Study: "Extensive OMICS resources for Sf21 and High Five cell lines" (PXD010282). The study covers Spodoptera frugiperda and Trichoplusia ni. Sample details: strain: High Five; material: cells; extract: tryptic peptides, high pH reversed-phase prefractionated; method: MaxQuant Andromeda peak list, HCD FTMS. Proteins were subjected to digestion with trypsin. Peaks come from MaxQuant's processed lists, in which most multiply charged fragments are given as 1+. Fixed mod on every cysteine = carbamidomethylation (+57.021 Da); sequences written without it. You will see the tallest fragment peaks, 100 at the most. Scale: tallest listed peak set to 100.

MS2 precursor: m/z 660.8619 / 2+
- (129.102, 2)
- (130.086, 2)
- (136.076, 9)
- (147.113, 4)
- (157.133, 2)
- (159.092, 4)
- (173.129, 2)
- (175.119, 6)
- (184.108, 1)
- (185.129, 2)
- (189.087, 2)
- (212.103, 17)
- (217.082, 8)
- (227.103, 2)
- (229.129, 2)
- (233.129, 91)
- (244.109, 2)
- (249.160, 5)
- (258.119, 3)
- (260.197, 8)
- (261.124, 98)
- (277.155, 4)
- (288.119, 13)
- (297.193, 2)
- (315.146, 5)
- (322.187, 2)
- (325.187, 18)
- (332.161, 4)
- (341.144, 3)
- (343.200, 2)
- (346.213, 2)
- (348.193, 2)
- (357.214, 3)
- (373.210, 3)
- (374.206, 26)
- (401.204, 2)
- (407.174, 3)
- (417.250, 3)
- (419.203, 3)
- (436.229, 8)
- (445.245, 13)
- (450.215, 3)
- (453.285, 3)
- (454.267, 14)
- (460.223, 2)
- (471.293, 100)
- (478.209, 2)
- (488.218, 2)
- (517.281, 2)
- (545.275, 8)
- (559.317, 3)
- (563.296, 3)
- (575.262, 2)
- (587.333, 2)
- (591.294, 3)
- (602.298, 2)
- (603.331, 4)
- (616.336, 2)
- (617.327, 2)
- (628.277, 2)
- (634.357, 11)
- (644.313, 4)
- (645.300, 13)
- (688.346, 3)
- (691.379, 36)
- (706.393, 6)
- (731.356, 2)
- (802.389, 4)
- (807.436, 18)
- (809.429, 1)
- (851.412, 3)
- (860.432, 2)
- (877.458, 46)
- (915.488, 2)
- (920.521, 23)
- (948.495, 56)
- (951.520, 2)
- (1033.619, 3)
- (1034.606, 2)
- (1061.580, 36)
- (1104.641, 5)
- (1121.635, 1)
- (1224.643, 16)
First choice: SEAIITFAEAIR
Certainty: 90%
Monoisotopic mass: 1319.7085 Da; Precursor error: +0.6 ppm; Bonds covered: 7 of 11; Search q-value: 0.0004; Protein: Uncharacterized protein LOC113494126 isoform X1 (LOC113494126, A0A7E5VIJ3); Order taken from the database: S1-E2, A8-I11
Assignments:
- 175.119: y1
- 189.087: a2
- 217.082: b2
- 288.119: b3
- 373.210: a4
- 401.204: b4
- 559.317: y5
- 706.393: y6
- 807.436: y7
- 920.521: y8
- 1104.641: y10